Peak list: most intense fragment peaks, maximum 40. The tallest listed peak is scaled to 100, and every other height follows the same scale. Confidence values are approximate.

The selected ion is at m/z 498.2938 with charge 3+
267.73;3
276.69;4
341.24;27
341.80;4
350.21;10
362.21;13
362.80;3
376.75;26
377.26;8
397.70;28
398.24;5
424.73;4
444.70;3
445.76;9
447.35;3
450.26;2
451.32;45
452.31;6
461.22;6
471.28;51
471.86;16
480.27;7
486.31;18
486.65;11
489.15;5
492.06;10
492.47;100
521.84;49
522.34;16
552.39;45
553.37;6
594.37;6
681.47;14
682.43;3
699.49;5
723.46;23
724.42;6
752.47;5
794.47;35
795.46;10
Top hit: [+304.2071]-AAFEAFTK[+304.2071]
Certainty: confident
Modified residues: a TMTpro tag on the N-terminus and a TMTpro tag on K8; Elemental formula: C58[13C]14H111N11[15N]4O18; Share of listed intensity explained: 76%; Cleavages seen: 6 of 7; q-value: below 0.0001; Taxon: Streptomyces formicae; Precursor neutral mass: 1491.860 Da; Order taken from the database: A1-A2
Peak annotations:
y1	451.32
y2	552.39
y2^2+	276.69
y3	699.49
y3^2+	350.21
y5^2+	450.26
b2	447.35
b3	594.37
b4	723.46
b4^2+	362.21
b5	794.47
b5^2+	397.70
b6^2+	471.28
b7^2+	521.84
y3-H2O	681.47
y4-H2O	752.47
y4-H2O^2+	376.75
p-H2O^3+	492.47
y1 isotope	452.31
y2 isotope	553.37
b4 isotope	724.42
b5 isotope	795.46

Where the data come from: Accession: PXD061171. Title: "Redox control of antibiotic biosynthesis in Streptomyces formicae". Sample source (organism): Streptomyces formicae. Sample details: material: whole-cell biomass; medium: SFM agar; time: 5 days growth. Peptides were produced with trypsin as the protease. The instrument in this experiment was Orbitrap Eclipse; ions were fragmented by CID. Fragment masses are of low resolution, good to about 0.5 m/z.